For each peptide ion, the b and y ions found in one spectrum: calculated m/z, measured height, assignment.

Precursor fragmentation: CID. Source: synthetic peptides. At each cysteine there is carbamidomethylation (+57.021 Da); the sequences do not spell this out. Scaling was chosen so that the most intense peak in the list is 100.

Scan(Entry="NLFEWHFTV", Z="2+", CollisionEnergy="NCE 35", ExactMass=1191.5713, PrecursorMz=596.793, peakList=[
    (219.134,3,"y2"),
    (228.134,21,"b2"),
    (345.174,1,"y5 2+"),
    (366.202,2,"y3"),
    (375.203,23,"b3"),
    (483.229,10,"y7 2+"),
    (503.261,8,"y4"),
    (504.245,13,"b4"),
    (538.253,51,"b8 2+"),
    (539.771,9,"y8 2+"),
    (689.341,19,"y5"),
    (690.325,9,"b5"),
    (818.383,35,"y6"),
    (827.383,5,"b6"),
    (965.452,100,"y7"),
    (974.452,5,"b7"),
    (1075.500,9,"b8"),
    (1078.536,1,"y8")
])

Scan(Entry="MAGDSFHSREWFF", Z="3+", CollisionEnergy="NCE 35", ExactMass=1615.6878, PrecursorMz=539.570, peakList=[
    (166.086,2,"y1"),
    (203.085,5,"b2"),
    (260.106,1,"b3"),
    (313.155,2,"y2"),
    (373.650,1,"b7 2+"),
    (375.133,1,"b4"),
    (417.166,1,"b8 2+"),
    (436.208,1,"y6 2+"),
    (462.165,1,"b5"),
    (495.217,2,"b9 2+"),
    (499.234,1,"y3"),
    (504.738,3,"y7 2+"),
    (559.738,2,"b10 2+"),
    (578.272,1,"y8 2+"),
    (609.234,1,"b6"),
    (621.788,3,"y9 2+"),
    (628.277,1,"y4"),
    (652.777,2,"b11 2+"),
    (679.302,2,"y10 2+"),
    (707.812,87,"y11 2+"),
    (726.312,12,"b12 2+"),
    (743.331,100,"y12 2+"),
    (784.378,1,"y5"),
    (833.325,1,"b8"),
    (871.410,2,"y6"),
    (989.426,1,"b9"),
    (1008.469,1,"y7"),
    (1118.468,1,"b10"),
    (1155.537,1,"y8"),
    (1242.569,1,"y9")
])

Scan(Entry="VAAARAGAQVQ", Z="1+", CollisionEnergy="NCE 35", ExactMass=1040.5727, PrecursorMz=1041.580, peakList=[
    (313.187,1,"b4"),
    (374.203,1,"y3"),
    (445.241,1,"y4"),
    (469.288,15,"b5"),
    (502.262,1,"y5"),
    (540.325,4,"b6"),
    (573.299,5,"y6"),
    (597.347,3,"b7"),
    (668.384,15,"b8"),
    (729.400,4,"y7"),
    (796.442,42,"b9"),
    (800.437,8,"y8"),
    (871.474,7,"y9"),
    (895.511,100,"b10"),
    (942.512,3,"y10")
])

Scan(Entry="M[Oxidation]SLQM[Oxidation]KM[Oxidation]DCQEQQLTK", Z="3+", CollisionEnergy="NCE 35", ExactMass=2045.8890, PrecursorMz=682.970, peakList=[
    (235.075,18,"b2"),
    (245.155,4,"y4 2+"),
    (248.160,15,"y2"),
    (309.184,3,"y5 2+"),
    (348.159,27,"b3"),
    (361.245,17,"y3"),
    (376.177,4,"b6 2+"),
    (437.735,4,"y7 2+"),
    (449.695,5,"b7 2+"),
    (476.217,18,"b4"),
    (489.303,25,"y4"),
    (507.209,19,"b8 2+"),
    (517.750,29,"y8 2+"),
    (575.264,13,"y9 2+"),
    (587.224,14,"b9 2+"),
    (617.362,58,"y5"),
    (623.253,20,"b5"),
    (648.782,14,"y10 2+"),
    (651.253,80,"b10 2+"),
    (712.829,39,"y11 2+"),
    (715.775,29,"b11 2+"),
    (746.404,64,"y6"),
    (751.348,17,"b6"),
    (779.804,25,"b12 2+"),
    (786.347,73,"y12 2+"),
    (843.833,36,"b13 2+"),
    (850.376,100,"y13 2+"),
    (874.463,53,"y7"),
    (898.383,16,"b7"),
    (900.375,38,"b14 2+"),
    (906.918,93,"y14 2+"),
    (950.899,52,"b15 2+"),
    (1013.410,9,"b8"),
    (1034.494,33,"y8"),
    (1149.521,9,"y9"),
    (1173.441,5,"b9"),
    (1296.556,4,"y10"),
    (1301.499,1,"b10"),
    (1430.542,1,"b11"),
    (1558.600,1,"b12")
])